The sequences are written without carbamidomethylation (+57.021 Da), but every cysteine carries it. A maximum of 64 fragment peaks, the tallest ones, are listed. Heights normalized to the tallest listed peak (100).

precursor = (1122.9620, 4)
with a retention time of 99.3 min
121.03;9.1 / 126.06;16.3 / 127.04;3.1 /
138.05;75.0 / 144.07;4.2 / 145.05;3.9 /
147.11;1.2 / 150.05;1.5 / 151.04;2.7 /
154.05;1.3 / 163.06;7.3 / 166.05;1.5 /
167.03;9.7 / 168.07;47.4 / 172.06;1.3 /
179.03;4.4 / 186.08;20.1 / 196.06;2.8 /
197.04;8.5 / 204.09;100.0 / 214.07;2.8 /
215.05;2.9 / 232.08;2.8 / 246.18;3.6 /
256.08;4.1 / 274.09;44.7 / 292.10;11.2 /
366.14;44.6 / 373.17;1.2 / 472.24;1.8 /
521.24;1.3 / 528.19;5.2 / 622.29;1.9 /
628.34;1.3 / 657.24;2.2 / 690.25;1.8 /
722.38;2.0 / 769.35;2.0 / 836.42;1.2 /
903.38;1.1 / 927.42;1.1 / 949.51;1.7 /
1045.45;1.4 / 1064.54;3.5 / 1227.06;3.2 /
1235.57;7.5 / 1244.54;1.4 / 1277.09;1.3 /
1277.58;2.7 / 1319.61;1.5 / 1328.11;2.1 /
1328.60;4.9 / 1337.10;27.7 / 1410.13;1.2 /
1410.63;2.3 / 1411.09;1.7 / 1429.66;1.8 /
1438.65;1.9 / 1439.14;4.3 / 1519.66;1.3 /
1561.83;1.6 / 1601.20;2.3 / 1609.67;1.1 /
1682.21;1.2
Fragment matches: 138.05 -> HexNAc fragment oxonium, 144.07 -> HexNAc fragment oxonium, 147.11 -> y1, 168.07 -> HexNAc-2H2O oxonium, 186.08 -> HexNAc-H2O oxonium, 204.09 -> HexNAc oxonium, 246.18 -> y2, 274.09 -> NeuAc-H2O oxonium, 292.10 -> NeuAc oxonium, 366.14 -> HexHexNAc oxonium, 373.17 -> b4, 472.24 -> b5, 521.24 -> y4, 528.19 -> Hex2HexNAc oxonium, 622.29 -> y5, 657.24 -> HexHexNAcNeuAc oxonium, 722.38 -> b7, 769.35 -> y6, 836.42 -> b8, 927.42 -> y8, 949.51 -> b9, 1064.54 -> b10, 1235.57 -> Y0^2+, 1337.10 -> Y1^2+, 1410.13 -> Y1+Fuc^2+, 1410.63 -> Y1+Fuc^2+ isotope, 1429.66 -> b13, 1438.65 -> Y2^2+, 1439.14 -> Y2^2+ isotope, 1519.66 -> Y3^2+
Peptide call: DGSIVIHNLDYSDN(HexNAc3Hex6Fuc1NeuAc1)GTFTCDVK
Match confidence: 0.90
Elemental formula: C182H286N32O96S
Calculated monoisotopic mass: 4487.8202 Da
Share of listed intensity explained: 78%
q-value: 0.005
Taxon: Mus musculus
Order not shown by the fragments: D1-I4, I6-H7, Y11-D13, G15-T16, C19-D20

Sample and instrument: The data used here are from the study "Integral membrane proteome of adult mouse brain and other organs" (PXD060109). Sample source (organism): Mus musculus. Conditions of this sample: genotype: wild type; material: skeletal muscle; extract: integral membrane fraction (carbonate-extracted); time: adult. Digestion: trypsin.